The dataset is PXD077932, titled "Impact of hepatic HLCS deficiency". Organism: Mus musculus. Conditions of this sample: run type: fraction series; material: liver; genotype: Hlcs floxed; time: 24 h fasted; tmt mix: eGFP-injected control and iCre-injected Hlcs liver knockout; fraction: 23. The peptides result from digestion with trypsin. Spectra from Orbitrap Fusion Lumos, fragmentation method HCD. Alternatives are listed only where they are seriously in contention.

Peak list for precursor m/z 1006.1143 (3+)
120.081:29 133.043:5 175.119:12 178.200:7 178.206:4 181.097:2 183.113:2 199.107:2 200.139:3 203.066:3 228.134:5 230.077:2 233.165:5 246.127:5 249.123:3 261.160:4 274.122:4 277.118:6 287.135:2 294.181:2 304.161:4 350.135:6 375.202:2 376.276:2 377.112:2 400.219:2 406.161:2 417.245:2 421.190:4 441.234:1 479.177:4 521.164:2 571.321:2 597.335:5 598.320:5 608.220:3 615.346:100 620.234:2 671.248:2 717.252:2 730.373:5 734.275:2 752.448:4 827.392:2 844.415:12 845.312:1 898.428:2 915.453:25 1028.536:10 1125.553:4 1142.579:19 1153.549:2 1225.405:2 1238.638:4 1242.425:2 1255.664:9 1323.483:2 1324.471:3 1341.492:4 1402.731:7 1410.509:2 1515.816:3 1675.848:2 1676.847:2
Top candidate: SDFEENGSM[Oxidation]DNVC[Carbamidomethyl]LFLNLANDPTIER
Match probability: 99%
Mods: oxidation on M9 and carbamidomethylation on C13; Elemental formula: C126H194N34O48S2; Cleavages seen: 18 of 25; Protein: V-type proton ATPase subunit B, brain isoform (Atp6v1b2, P62814); Measured neutral mass: 3015.321 Da; Order not shown by the fragments: S1-D2, N6-N11, P22-T23
Labelled peaks:
120.081 29 imm F
133.043 5 imm C(cam)
175.119 12 y1
178.200 7 ?
178.206 4 ?
181.097 2 int. PT-H2O
183.113 2 ?
199.107 2 int. PT
200.139 3 int. LN-CO
203.066 3 b2
228.134 5 int. LN
230.077 2 int. DN
233.165 5 int. LF-CO
246.127 5 int. C[Carbamidomethyl]L-CO
249.123 3 int. FE-CO
261.160 4 int. LF
274.122 4 int. C[Carbamidomethyl]L
277.118 6 int. FE
287.135 2 y2-NH3
294.181 2 ?
304.161 4 y2
350.135 6 b3
375.202 2 int. FLN
376.276 2 ?
377.112 2 int. M[Oxidation]DN
400.219 2 y3-NH3
406.161 2 int. FEE
417.245 2 y3
421.190 4 int. C[Carbamidomethyl]LF
441.234 1 int. PTIE
479.177 4 b4
521.164 2 ?
571.321 2 ?
597.335 5 y5-H2O
598.320 5 y5-NH3
608.220 3 b5
615.346 100 y5
620.234 2 ?
671.248 2 ?
717.252 2 ?
730.373 5 y6
734.275 2 ?
752.448 4 ?
827.392 2 y7-NH3
844.415 12 y7
845.312 1 ?
898.428 2 y8-NH3
915.453 25 y8
1028.536 10 y9
1125.553 4 y10-NH3
1142.579 19 y10
1153.549 2 ?
1225.405 2 b11-NH3
1238.638 4 y11-NH3
1242.425 2 b11
1255.664 9 y11
1323.483 2 b12-H2O
1324.471 3 b12-NH3
1341.492 4 b12
1402.731 7 y12
1410.509 2 ?
1515.816 3 y13
1675.848 2 y14
1676.847 2 y14 13C